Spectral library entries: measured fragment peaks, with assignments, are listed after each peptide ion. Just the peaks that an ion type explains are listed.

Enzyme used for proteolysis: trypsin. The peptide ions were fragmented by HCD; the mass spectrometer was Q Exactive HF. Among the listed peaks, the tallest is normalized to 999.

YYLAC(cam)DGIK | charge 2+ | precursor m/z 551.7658
    '129.102','38' <y1-H2O>
    '130.086','24' <y1-NH3>
    '133.043','19' <imm(C(cam))>
    '136.076','999' <imm(Y)>
    '143.118','48' <internal-GI-CO>
    '147.113','61' <y1>
    '157.133','15' <internal-LA-CO>
    '171.113','21' <internal-GI>
    '185.128','16' <internal-LA>
    '232.075','13' <internal-AC(cam)>
    '260.196','11' <y2>
    '276.066','15' <internal-C(cam)D>
    '299.139','474' <a2>
    '317.218','91' <y3>
    '327.133','101' <b2>
    '333.086','33' <internal-C(cam)DG>
    '347.101','10' <internal-AC(cam)D>
    '404.122','21' <internal-AC(cam)DG>
    '432.243','35' <y4>
    '460.184','11' <internal-LAC(cam)D>
    '592.274','71' <y5>
    '663.313','177' <y6>
    '776.396','302' <y7>
    '939.462','68' <y8>
Probability: 0.99

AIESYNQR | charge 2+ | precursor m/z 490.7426
    '101.071','82' <imm(Q)>
    '102.056','132' <imm(E)>
    '136.076','398' <imm(Y)>
    '157.134','999' <a2>
    '175.119','185' <y1>
    '185.128','251' <b2>
    '303.178','63' <y2>
    '417.219','70' <y3>
    '580.280','79' <y4>
    '667.312','258' <y5>
    '796.357','567' <y6>
Probability: 0.99

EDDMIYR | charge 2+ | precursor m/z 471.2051
    '102.055','252' <a1>
    '104.053','194' <imm(M)>
    '136.076','659' <imm(Y)>
    '158.092','134' <y1-NH3>
    '175.119','636' <y1>
    '217.082','91' <a2>
    '219.080','77' <internal-DM-CO>
    '227.066','195' <b2-H2O>
    '247.073','65' <internal-DM>
    '321.156','208' <y2-NH3>
    '338.182','999' <y2>
    '342.093','388' <b3-H2O>
    '360.102','61' <b3>
    '451.266','794' <y3>
    '582.308','417' <y4>
    '697.332','336' <y5>
    '812.359','120' <y6>
Probability: 0.99

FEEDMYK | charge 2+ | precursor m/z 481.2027
    '102.055','53' <imm(E)>
    '104.053','26' <imm(M)>
    '120.081','999' <imm(F)>
    '129.102','162' <y1-H2O>
    '130.087','83' <y1-NH3>
    '136.076','190' <imm(Y)>
    '147.113','110' <y1>
    '245.077','52' <internal-ED>
    '249.123','198' <a2>
    '277.118','54' <b2>
    '310.176','100' <y2>
    '356.109','24' <internal-EED-H2O>
    '374.118','45' <internal-EED>
    '376.116','31' <internal-EDM>
    '441.217','47' <y3>
    '556.244','33' <y4>
    '667.278','33' <y5-H2O>
    '685.286','102' <y5>
    '796.315','43' <y6-H2O>
    '814.328','105' <y6>
Probability: 0.99